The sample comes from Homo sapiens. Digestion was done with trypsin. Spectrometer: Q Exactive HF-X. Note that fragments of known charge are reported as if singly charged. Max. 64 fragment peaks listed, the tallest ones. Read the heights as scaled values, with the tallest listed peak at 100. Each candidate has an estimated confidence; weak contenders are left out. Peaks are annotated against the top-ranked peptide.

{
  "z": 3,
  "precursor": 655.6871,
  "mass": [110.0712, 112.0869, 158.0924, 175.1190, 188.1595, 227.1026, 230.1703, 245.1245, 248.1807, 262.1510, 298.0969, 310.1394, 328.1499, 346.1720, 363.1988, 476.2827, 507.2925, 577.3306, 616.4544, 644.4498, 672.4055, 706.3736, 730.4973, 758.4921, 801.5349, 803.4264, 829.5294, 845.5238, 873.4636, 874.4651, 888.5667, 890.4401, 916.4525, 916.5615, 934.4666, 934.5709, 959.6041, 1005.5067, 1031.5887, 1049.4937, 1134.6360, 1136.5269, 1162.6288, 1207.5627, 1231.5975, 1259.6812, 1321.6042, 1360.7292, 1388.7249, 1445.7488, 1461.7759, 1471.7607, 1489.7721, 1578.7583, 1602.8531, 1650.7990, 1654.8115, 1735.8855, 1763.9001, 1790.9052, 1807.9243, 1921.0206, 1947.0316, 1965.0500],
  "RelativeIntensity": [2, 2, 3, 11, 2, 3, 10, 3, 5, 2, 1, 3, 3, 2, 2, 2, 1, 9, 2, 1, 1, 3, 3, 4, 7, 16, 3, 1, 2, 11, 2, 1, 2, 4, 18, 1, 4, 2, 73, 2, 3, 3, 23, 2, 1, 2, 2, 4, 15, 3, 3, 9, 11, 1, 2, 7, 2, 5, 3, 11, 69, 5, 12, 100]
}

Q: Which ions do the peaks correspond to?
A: {"175.12": "y1 +R", "262.15": "y2 +S", "363.20": "y3 +T", "476.28": "y4 +I", "577.33": "y5 +T", "706.37": "y6 +E", "803.43": "y7 +P", "934.47": "y8 +M", "1049.49": "y9 +D", "1136.53": "y10 +S", "1207.56": "y11 +A", "1321.60": "y12 +N", "644.45": "b2 +(tmt)-GK(tmt)", "758.49": "b3 +N", "829.53": "b4 +A", "916.56": "b5 +S", "1031.59": "b6 +D", "1162.63": "b7 +M", "1259.68": "b8 +P", "1388.72": "b9 +E", "1489.77": "b10 +T", "1602.85": "b11 +I", "158.09": "y1-NH3", "245.12": "y2-NH3", "346.17": "y3-NH3", "916.45": "y8-H2O", "507.29": "b6-H2O++", "1471.76": "b10-H2O", "616.45": "a2", "730.50": "a3", "801.53": "a4", "888.57": "a5", "1134.64": "a7", "1360.73": "a9", "1461.78": "a10", "1965.05": "precursor", "227.10": "int(PE)", "310.14": "int(PET-H2O)", "328.15": "int(PET)", "112.09": "imm R-NH3", "230.17": "tag ion"}

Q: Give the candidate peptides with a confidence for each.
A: {"(tmt)-GK(tmt)NASDMPETITSR": "high"}

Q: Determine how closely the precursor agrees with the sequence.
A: The m/z should be 655.6874 in theory, so the error is -0.4 ppm.

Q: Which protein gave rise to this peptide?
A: Signal peptide peptidase (HM13, Q8TCT9), residues 60 to 73.

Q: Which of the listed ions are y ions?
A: y1, y2, y3, y4, y5, y6, y7, y8, y9, y10, y11 and y12.

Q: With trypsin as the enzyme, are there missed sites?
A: Uncut after K2; total 1.